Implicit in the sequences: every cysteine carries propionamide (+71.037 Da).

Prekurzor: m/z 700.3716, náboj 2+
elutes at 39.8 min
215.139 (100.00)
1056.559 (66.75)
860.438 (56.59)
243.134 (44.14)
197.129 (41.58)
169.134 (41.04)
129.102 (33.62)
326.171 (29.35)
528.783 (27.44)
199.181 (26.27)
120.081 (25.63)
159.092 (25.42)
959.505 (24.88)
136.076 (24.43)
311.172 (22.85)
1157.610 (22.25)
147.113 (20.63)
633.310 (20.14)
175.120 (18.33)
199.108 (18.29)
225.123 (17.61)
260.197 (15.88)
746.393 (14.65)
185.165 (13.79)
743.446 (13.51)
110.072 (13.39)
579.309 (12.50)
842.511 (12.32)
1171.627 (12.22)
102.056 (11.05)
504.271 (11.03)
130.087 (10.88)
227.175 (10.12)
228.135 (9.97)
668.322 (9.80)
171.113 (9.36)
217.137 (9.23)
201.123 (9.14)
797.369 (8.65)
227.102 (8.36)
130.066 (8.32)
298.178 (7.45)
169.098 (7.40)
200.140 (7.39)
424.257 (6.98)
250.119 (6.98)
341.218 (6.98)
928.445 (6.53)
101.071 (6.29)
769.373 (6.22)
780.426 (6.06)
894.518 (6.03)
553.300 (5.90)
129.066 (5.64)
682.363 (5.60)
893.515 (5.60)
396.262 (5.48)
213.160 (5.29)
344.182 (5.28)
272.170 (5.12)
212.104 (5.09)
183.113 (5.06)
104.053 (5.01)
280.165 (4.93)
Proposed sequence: EITPVNIEDELK (confidence 99%)
Mass error: +3.2 ppm
Intensity explained: 68%
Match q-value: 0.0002
Peak labels: 102.06 a1+, 129.10 y1-H2O+, 130.09 y1-NH3+, 147.11 y1+, 169.13 int. PV-CO, 171.11 int. TP-CO, 197.13 int. PV, 199.11 int. TP, 200.14 int. NI-CO, 215.14 a2+, 225.12 b2-H2O+, 228.14 int. NI, 243.13 b2+, 260.20 y2+, 280.17 int. TPV-H2O, 298.18 int. TPV, 311.17 int. PVN, 326.17 b3-H2O+, 344.18 b3+, 424.26 int. PVNI, 504.27 y4+, 528.78 y9++, 553.30 int. PVNIE, 579.31 y10++, 633.31 y5+, 668.32 int. PVNIED, 746.39 y6+, 860.44 y7+, 959.51 y8+, 1056.56 y9+, 1157.61 y10+

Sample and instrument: The protease used was trypsin. Instrument | Q Exactive.